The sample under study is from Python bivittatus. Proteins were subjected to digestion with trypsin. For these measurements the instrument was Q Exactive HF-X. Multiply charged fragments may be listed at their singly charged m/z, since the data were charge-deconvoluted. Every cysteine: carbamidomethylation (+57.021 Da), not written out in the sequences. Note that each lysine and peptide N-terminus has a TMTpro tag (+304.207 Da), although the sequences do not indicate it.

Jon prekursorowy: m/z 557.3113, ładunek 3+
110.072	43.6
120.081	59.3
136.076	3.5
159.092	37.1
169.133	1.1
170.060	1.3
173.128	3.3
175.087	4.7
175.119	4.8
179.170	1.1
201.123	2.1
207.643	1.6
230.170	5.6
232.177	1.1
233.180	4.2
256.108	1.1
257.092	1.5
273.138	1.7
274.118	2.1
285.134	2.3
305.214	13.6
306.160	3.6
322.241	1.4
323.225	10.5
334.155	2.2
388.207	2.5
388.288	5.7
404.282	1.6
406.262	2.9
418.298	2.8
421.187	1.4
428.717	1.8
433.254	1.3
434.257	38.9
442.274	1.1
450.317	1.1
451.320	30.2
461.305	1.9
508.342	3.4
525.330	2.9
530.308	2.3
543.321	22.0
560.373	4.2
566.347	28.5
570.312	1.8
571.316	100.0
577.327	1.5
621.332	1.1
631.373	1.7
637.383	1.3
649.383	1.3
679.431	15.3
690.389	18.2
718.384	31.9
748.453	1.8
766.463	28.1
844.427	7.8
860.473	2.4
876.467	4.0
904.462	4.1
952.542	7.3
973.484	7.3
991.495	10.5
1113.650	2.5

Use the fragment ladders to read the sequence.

Precursor (3+) at m/z 557.3113: neutral mass 1668.912 Da.

Starting from water plus a proton (19.018), the y series reads from the C-terminus:
y1 451.320: +432.302 = K(+304.21)
y2 566.347: +115.027 = D
y3 679.431: +113.084 = L/I
y4 766.463: +87.032 = S
y5 952.542: +186.079 = W
Delta (MH+ - last y): 717.38 = an unassigned stretch

The b ladder begins at 1.007 (a proton) and is read from the N-terminus:
b1 434.257: +433.250 = E with the terminal +304.21
b2 571.316: +137.059 = H
b3 718.384: +147.068 = F
b4 904.462: +186.078 = W
b5 991.495: +87.033 = S
Subtract the last b ion from the whole peptide (MH+, less water): 660.41 = an unassigned stretch

Peptide match EHFWSLDK; calc. mass 1668.912 Da. The masses do not tell L from I, so that choice is not read from the ladders.

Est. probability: 99%
Annotated peaks: 451.32 y1; 566.35 y2; 679.43 y3; 766.46 y4; 952.54 y5; 434.26 b1; 571.32 b2; 718.38 b3; 904.46 b4; 991.50 b5; 748.45 y4-18; 973.48 b5-18; 406.26 a1; 543.32 a2; 690.39 a3; 876.47 a4; 173.13 internal SL-28; 201.12 internal SL; 256.11 internal WS-18; 274.12 internal WS; 285.13 internal HF; 306.16 internal FW-28; 334.16 internal FW; 421.19 internal FWS; 110.07 Imm-H; 120.08 Imm-F; 159.09 Imm-W; 305.21 cleaved tag